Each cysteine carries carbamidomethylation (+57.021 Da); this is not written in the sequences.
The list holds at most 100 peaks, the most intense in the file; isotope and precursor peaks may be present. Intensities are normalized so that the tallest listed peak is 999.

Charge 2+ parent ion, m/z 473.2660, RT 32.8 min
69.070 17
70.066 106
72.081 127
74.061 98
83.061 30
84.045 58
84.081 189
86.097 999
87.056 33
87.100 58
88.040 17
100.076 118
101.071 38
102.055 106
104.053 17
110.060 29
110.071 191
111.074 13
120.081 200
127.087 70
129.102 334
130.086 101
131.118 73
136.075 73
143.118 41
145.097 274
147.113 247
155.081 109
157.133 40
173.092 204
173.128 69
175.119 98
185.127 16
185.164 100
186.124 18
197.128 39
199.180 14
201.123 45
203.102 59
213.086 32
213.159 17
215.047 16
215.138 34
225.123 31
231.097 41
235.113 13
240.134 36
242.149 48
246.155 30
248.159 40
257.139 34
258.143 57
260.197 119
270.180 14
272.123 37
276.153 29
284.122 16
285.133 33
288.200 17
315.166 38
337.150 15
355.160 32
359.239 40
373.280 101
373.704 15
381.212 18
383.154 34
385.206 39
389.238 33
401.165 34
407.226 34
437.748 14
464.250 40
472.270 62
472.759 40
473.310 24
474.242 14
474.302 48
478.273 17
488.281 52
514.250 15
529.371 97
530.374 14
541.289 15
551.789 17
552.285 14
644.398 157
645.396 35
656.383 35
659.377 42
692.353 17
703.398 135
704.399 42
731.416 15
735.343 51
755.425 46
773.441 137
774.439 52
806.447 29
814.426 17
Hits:
1. ATEDGVILK | 99%
Mods: none; Elemental formula: C41H72N10O15; Precursor error: -0.4 ppm; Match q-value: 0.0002; From protein: Vitellogenin domain-containing protein (A0A7M7G6M5); Location: 161-169; Species: Nasonia vitripennis; Precursor neutral mass: 944.517 Da
Peak annotations: Imm-V 72.081; Imm-T 74.061; Imm-E-H2O 84.045; Imm-K-NH3 84.081; Imm-L/I 86.097; Imm-L/I isotope 87.100; Imm-D 88.040; Imm-E 102.055; y1-H2O 129.102; y1-NH3 130.086; a2 145.097; y1 147.113; b2-H2O 155.081; b2 173.092; int VI-CO 185.164; int TE-CO 203.102; int TE-H2O 213.086; int VI 213.159; int TE 231.097; y2 260.197; int GVI 270.180; int DGV 272.123; b3-H2O 284.122; y3 373.280; int DGVI 385.206; int EDGV 401.165; y8 2+ 437.748; y5 529.371; y5 isotope 530.374; y6 644.398; y6 isotope 645.396; y7-H2O 755.425; y7 773.441; y7 isotope 774.439

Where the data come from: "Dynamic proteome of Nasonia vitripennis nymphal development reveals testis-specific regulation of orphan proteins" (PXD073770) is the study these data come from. The sample was sourced from Nasonia vitripennis. Cleaved with trypsin. Mass spectrometer: Q Exactive HF.